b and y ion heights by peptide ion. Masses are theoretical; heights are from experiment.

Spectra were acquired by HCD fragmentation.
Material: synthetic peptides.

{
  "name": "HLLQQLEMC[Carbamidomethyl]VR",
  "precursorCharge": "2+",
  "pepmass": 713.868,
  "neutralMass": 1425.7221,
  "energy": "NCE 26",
  "mzs": [175.119,251.150,274.187,364.234,434.218,492.293,532.255,588.797,620.352,645.339,694.301,733.436,807.385,862.478,935.444,993.519,1063.502,1153.549,1176.586,1252.618,1289.670],
  "intensities": [9,99,1,20,7,13,3,1,10,5,16,8,18,8,22,3,38,1,100,4,15],
  "ann": ["y1","b2","y2","b3","y3","b4","y8^2+","y9^2+","b5","y10^2+","y5","b6","y6","b7","y7","b8","y8","b9","y9","b10","y10"]
}

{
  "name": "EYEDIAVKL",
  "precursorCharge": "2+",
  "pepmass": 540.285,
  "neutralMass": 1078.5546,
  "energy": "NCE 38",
  "mzs": [132.102,260.197,293.113,359.265,430.302,537.183,543.386,658.413,787.456],
  "intensities": [6,100,9,16,25,2,8,8,5],
  "ann": ["y1","y2","b2","y3","y4","b4","y5","y6","y7"]
}

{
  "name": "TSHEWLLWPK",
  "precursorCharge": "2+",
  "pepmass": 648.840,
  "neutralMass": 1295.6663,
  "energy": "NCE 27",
  "mzs": [147.113,244.166,326.146,430.245,455.188,543.329,554.801,598.317,641.268,656.413,754.352,842.492,867.436,971.535,1053.515,1108.594],
  "intensities": [9,84,13,23,17,8,100,15,7,7,15,22,24,25,24,5],
  "ann": ["y1","y2","b3","y3","b4","y4","y8^2+","y9^2+","b5","y5","b6","y6","b7","y7","b8","y8"]
}

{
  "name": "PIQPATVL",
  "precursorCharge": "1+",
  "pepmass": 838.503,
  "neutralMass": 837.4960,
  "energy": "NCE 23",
  "mzs": [211.144,332.218,339.203,436.255,500.308,507.293,608.340,628.366,707.409],
  "intensities": [2,3,36,2,100,17,26,20,58],
  "ann": ["b2","y3","b3","b4","y5","b5","b6","y6","b7"]
}

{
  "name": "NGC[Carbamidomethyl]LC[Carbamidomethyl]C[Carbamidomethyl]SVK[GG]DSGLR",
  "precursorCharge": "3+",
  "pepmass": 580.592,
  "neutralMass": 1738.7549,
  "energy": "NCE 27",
  "mzs": [172.072,175.119,332.102,345.224,395.214,432.257,444.749,445.186,488.265,547.283,568.280,605.217,648.295,704.837,784.853,789.421,813.363,888.490,975.522,1135.552,1295.583],
  "intensities": [32,13,37,16,69,56,21,6,17,100,45,5,92,84,31,85,36,19,36,29,8],
  "ann": ["b2","y1","b3","y3","y6^2+","y4","y7^2+","b4","y8^2+","y5","y9^2+","b5","y10^2+","y11^2+","y12^2+","y6","y13^2+","y7","y8","y9","y10"]
}

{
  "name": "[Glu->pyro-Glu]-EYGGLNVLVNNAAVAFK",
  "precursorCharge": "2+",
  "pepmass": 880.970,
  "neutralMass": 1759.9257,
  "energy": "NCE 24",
  "mzs": [147.113,294.181,332.124,365.218,389.146,464.287,502.230,535.324,606.361,616.273,715.341,720.404,743.922,828.425,834.447,927.493,933.515,1046.599,1145.668,1155.579,1226.616,1259.711,1297.654,1396.722],
  "intensities": [8,11,3,29,20,6,19,8,3,26,100,7,2,22,41,11,50,79,16,2,9,15,2,2],
  "ann": ["y1","y2","b3","y3","b4","y4","b5","y5","y6","b6","b7","y7","y15^2+","b8","y8","b9","y9","y10","y11","b11","b12","y12","b13","b14"]
}